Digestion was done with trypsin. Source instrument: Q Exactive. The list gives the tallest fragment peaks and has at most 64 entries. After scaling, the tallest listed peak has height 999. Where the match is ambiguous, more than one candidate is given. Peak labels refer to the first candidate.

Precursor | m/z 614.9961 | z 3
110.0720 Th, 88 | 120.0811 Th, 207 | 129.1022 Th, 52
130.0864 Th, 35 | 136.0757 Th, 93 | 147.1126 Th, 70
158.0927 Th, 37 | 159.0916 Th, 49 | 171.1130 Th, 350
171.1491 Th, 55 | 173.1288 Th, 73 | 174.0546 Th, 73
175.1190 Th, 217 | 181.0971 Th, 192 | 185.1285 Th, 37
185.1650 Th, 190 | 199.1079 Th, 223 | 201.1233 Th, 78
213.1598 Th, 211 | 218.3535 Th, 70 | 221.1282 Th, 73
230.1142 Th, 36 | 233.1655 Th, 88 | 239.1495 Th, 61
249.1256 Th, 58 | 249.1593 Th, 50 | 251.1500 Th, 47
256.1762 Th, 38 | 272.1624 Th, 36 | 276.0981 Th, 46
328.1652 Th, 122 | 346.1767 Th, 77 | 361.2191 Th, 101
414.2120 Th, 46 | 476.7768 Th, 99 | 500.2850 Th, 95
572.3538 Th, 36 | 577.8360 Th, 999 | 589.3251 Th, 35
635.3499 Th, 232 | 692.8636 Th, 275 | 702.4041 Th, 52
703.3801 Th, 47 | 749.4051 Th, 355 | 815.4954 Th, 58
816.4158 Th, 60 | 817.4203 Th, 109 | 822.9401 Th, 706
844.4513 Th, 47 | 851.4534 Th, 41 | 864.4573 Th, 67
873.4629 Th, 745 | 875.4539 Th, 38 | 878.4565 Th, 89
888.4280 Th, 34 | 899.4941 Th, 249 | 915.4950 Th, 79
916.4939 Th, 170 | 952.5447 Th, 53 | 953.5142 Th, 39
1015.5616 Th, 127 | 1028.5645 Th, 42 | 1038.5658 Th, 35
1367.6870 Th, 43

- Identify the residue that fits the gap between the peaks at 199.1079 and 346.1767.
  Gap: 147.0688 | Match: phenylalanine (F) | Residue mass: 147.0684

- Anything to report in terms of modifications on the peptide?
  No, none.

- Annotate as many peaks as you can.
  175.1190 = y1; 361.2191 = y3; 589.3251 = y5; 703.3801 = y6; 899.4941 = y8; 577.8360 = y10^2; 635.3499 = y11^2; 692.8636 = y12^2; 749.4051 = y13^2; 822.9401 = y14^2; 873.4629 = y15^2; 199.1079 = b2; 346.1767 = b3; 158.0927 = y1-17; 256.1762 = y2-18; 1038.5658 = y9-17; 1367.6870 = y12-17; 864.4573 = y15-18^2; 181.0971 = b2-18; 328.1652 = b3-18; 171.1130 = a2; 221.1282 = int TF-28; 249.1256 = int TF; 120.0811 = imm(F)

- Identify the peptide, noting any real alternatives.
  * PTFIDDVRPVNVESVR - very high

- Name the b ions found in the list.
  b2 and b3.

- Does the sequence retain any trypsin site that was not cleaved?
  Missed sites: 0.